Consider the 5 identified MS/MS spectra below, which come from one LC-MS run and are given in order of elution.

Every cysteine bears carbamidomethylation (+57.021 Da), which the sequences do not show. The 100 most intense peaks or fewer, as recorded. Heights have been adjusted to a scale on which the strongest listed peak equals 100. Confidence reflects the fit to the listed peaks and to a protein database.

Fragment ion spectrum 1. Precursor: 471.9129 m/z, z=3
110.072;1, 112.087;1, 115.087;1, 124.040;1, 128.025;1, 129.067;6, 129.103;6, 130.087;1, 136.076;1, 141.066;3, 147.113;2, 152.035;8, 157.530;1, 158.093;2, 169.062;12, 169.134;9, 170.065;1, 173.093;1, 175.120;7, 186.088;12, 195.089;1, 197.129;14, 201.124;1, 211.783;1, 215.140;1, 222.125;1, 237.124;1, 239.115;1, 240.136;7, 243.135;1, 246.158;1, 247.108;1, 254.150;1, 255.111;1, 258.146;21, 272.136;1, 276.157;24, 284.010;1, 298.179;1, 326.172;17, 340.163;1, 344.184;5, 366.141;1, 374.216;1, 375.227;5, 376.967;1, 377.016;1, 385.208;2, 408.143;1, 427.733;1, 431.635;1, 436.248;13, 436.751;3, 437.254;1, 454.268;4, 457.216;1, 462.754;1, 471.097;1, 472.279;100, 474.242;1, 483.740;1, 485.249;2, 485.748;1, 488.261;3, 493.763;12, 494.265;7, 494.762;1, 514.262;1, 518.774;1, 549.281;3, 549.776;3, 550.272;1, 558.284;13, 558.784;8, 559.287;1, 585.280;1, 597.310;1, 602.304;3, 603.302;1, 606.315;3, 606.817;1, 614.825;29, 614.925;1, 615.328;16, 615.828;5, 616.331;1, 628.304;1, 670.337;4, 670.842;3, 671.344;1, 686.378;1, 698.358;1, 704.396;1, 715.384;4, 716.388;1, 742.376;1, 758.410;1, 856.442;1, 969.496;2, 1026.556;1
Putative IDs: {"GQLEDRLNNQAR": "99%"}
Fragment ions: y10(2+) = 614.825 | y10(2+)+i = 615.328 | y7(2+) = 436.248 | y9(2+) = 558.284 | y8(2+) = 493.763 | b2-NH3 = 169.062 | b2 = 186.088 | y9(2+)+i = 558.784 | y1 = 175.120 | y8(2+)+i = 494.265 | y10(2+)+2i = 615.828 | y6 = 715.384 | y11-NH3(2+) = 670.337 | y4 = 488.261 | y5 = 602.304 | y9-H2O(2+) = 549.281 | y7(2+)+i = 436.751 | y10-NH3(2+) = 606.315 | y11-NH3(2+)+i = 670.842 | y8-NH3(2+) = 485.249 | y8-NH3 = 969.496 | a2 = 158.093 | y9(2+)+2i = 559.287 | y5-NH3 = 585.280 | y7-NH3(2+) = 427.733 | int(LE-CO) = 215.140 | y2 = 246.158 | y10(2+)+3i = 616.331 | y8(2+)+2i = 494.762 | y3 = 374.216 | int(DR) = 272.136 | int(LEDR) = 514.262 | y11-NH3(2+)+2i = 671.344 | y10-NH3(2+)+i = 606.817 | y6+i = 716.388 | y8-NH3(2+)+i = 485.748 | imm R-NH3 = 112.087 | y6-NH3 = 698.358 | y5+i = 603.302 | y7(2+)+2i = 437.254 | int(LE) = 243.135 | b2-NH3+i = 170.065

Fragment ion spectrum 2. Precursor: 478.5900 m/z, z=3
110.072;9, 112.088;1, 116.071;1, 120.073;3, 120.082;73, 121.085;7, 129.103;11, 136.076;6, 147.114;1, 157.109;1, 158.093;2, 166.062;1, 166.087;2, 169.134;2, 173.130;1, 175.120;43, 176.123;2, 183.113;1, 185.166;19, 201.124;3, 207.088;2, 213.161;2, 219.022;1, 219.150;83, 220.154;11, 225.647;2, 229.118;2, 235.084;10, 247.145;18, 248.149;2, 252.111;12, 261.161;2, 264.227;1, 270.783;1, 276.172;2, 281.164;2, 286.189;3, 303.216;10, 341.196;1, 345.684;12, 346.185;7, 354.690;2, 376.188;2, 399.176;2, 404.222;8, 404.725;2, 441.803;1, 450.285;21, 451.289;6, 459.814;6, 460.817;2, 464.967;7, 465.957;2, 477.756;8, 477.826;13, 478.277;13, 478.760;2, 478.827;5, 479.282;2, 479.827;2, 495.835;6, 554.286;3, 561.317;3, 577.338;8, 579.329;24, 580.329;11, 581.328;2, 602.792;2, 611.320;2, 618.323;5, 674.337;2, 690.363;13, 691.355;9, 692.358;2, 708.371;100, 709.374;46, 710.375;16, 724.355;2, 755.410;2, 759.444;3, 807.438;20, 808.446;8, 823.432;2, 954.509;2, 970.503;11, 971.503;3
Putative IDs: {"[Carbamyl]-LVSHFVEEFKR": "99%"}
Fragment ions: y5 = 708.371 | int(FV-CO) = 219.150 | imm F = 120.082 | y5+i = 709.374 | y1 = 175.120 | y4 = 579.329 | y3 = 450.285 | y6 = 807.438 | int(FV) = 247.145 | y5+2i = 710.375 | y5-H2O = 690.363 | y5-H2O(2+) = 345.684 | y4+i = 580.329 | a1 = 129.103 | int(FV-CO)+i = 220.154 | y2 = 303.216 | imm H = 110.072 | y6(2+) = 404.222 | y6+i = 808.446 | imm F+i = 121.085 | y5-H2O(2+)+i = 346.185 | y3+i = 451.289 | y4-H2O = 561.317 | y2-NH3 = 286.189 | int(VE-CO) = 201.124 | int(VE) = 229.118 | int(FVE) = 376.188 | y6(2+)+i = 404.725 | int(FK) = 276.172 | y4-H2O(2+) = 281.164 | y1-NH3 = 158.093 | y1+i = 176.123 | y4+2i = 581.328 | y7 = 954.509 | int(FV)+i = 248.149 | y3(2+) = 225.647 | y5(2+) = 354.690 | y1-H2O = 157.109 | imm R-NH3 = 112.088

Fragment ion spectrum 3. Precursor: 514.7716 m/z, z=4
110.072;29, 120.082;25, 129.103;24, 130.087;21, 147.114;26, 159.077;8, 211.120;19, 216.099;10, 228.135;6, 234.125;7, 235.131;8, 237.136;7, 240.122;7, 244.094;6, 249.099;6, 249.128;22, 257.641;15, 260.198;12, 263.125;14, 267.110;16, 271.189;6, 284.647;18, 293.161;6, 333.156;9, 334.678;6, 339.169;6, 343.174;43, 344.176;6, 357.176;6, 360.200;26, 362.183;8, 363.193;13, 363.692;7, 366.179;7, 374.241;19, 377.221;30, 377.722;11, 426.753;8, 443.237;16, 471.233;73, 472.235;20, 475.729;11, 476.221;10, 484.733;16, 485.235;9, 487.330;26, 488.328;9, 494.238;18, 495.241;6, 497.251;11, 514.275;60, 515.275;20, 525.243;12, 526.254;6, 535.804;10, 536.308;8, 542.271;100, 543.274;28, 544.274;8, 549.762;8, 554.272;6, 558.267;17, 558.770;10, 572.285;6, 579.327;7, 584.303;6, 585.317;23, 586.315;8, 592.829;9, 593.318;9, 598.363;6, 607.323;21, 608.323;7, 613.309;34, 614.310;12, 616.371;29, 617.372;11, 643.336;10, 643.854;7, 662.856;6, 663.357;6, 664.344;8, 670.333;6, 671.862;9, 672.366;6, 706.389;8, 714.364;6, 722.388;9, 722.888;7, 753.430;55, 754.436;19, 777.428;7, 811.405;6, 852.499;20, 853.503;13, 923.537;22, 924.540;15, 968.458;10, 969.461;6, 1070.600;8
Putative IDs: {"ARDQAATGTNFAVHEINIK": "99%"}
Fragment ions: b5 = 542.271 | b4 = 471.233 | a5 = 514.275 | y6 = 753.430 | b3 = 343.174 | b6 = 613.309 | y6(2+) = 377.221 | y5 = 616.371 | imm H = 110.072 | b5+i = 543.274 | y1 = 147.114 | y4 = 487.330 | imm F = 120.082 | y1-H2O = 129.103 | a6 = 585.317 | y8 = 923.537 | y1-NH3 = 130.087 | a5+i = 515.275 | y7 = 852.499 | b4+i = 472.235 | y3 = 374.241 | b2-NH3 = 211.120 | y6+i = 754.436 | int(HEIN) = 494.238 | b11-H2O(2+) = 558.267 | a4 = 443.237 | b10-H2O(2+) = 484.733 | int(HE) = 267.110 | y8+i = 924.540 | b5-NH3(2+) = 263.125 | y7+i = 853.503 | b5-NH3 = 525.243 | b6+i = 614.310 | y2 = 260.198 | y5+i = 617.372 | y6(2+)+i = 377.722 | b11-H2O(2+)+i = 558.770 | b10-H2O = 968.458 | y9(2+) = 535.804 | int(TN) = 216.099 | int(NFA) = 333.156 | y10(2+) = 592.829 | y12(2+) = 671.862 | y13(2+) = 722.388 | b10-H2O(2+)+i = 485.235 | y7(2+) = 426.753 | a6+i = 586.315 | b5+2i = 544.274 | int(TG) = 159.077 | y9(2+)+i = 536.308 | y9 = 1070.600 | int(VH) = 237.136 | int(VHE) = 366.179 | y13(2+)+i = 722.888 | y12-H2O(2+) = 662.856 | int(HE-H2O) = 249.099 | int(EIN-H2O) = 339.169 | y5-H2O = 598.363 | b10-H2O+i = 969.461 | y12(2+)+i = 672.366 | b3+i = 344.176 | int(DQ) = 244.094 | int(EIN) = 357.176 | y12-H2O(2+)+i = 663.357 | b7 = 714.364 | int(HEIN)+i = 495.241 | int(IN) = 228.135

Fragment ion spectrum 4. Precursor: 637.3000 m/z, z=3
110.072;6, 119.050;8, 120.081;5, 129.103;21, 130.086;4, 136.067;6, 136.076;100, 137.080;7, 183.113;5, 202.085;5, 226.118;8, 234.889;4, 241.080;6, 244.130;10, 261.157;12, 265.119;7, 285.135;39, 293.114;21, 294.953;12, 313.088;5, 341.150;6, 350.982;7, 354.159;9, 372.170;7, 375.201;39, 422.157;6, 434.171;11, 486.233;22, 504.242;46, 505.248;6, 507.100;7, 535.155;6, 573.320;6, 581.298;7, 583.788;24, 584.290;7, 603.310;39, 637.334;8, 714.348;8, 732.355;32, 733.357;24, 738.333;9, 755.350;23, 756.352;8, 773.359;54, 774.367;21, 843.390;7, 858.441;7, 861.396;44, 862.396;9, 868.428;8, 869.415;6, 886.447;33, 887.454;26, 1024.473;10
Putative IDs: {"FHSLSSNLYEEVENNK": "90%"}
Fragment ions: imm Y = 136.076 | b7 = 773.359 | y4 = 504.242 | y7 = 861.396 | b2 = 285.135 | y5 = 603.310 | y3 = 375.201 | b8 = 886.447 | y6 = 732.355 | b8+i = 887.454 | y6+i = 733.357 | b7-H2O = 755.350 | y4-H2O = 486.233 | int(YE) = 293.114 | y1-H2O = 129.103 | b7+i = 774.367 | y2 = 261.157 | y8 = 1024.473 | y2-NH3 = 244.130 | b3-H2O = 354.159 | y7+i = 862.396 | y6-H2O = 714.348 | b8-H2O = 868.428 | b7-H2O+i = 756.352 | y7-H2O = 843.390 | int(YE-CO) = 265.119 | b3 = 372.170 | imm Y+i = 137.080 | y4+i = 505.248 | b8-NH3 = 869.415 | imm H = 110.072 | int(YEE) = 422.157 | imm F = 120.081 | y1-NH3 = 130.086

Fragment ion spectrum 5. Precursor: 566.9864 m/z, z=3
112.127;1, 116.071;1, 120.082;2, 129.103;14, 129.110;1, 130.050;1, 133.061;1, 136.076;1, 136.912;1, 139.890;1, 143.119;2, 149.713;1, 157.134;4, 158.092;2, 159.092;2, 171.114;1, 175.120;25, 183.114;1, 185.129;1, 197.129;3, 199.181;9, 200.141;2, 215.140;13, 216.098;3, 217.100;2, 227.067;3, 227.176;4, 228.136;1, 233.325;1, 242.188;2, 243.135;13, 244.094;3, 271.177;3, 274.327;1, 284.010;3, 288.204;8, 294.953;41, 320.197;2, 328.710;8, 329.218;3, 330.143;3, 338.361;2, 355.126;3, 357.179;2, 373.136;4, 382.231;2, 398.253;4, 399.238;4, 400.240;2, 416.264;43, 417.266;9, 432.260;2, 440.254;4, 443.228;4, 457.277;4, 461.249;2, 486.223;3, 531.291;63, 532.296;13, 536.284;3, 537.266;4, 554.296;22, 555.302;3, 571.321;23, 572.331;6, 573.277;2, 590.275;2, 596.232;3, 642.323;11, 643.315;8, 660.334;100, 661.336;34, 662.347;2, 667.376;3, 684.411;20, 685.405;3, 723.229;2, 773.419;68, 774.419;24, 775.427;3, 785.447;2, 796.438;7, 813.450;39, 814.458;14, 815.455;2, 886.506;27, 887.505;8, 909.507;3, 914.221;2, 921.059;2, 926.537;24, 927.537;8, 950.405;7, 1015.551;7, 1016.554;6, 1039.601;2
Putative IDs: {"KLSQNIEILEDQIR": "99%"}
Fragment ions: y5 = 660.334 | y6 = 773.419 | y4 = 531.291 | y3 = 416.264 | b7 = 813.450 | y5+i = 661.336 | y7 = 886.506 | y1 = 175.120 | b8 = 926.537 | y6+i = 774.419 | b5 = 571.321 | b5-NH3 = 554.296 | b6 = 684.411 | b7+i = 814.458 | y4+i = 532.296 | int(IE-CO) = 215.140 | int(IE) = 243.135 | y5-H2O = 642.323 | y3+i = 417.266 | int(IL-CO) = 199.181 | y2 = 288.204 | y5-NH3 = 643.315 | b8+i = 927.537 | y7+i = 887.505 | y8 = 1015.551 | y8+i = 1016.554 | b4-NH3 = 440.254 | b4 = 457.277 | y3-NH3 = 399.238 | int(LSQN) = 443.228 | int(IL) = 227.176 | y3-H2O = 398.253 | int(EDQ) = 373.136 | int(SQ) = 216.098 | b5-NH3+i = 555.302 | int(DQ) = 244.094 | y6+2i = 775.427 | y2-NH3 = 271.177 | b8-NH3 = 909.507 | int(SQN) = 330.143 | b6-NH3 = 667.376 | b3 = 329.218 | int(LEDQ) = 486.223 | int(EDQ-H2O) = 355.126 | b2 = 242.188 | y1-NH3 = 158.092 | int(NIE) = 357.179 | b7+2i = 815.455 | int(NI-CO) = 200.141 | y3-NH3+i = 400.240 | int(NI) = 228.136

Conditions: Species sampled: Homo sapiens. Cleavage enzyme: trypsin. Frag. method: HCD.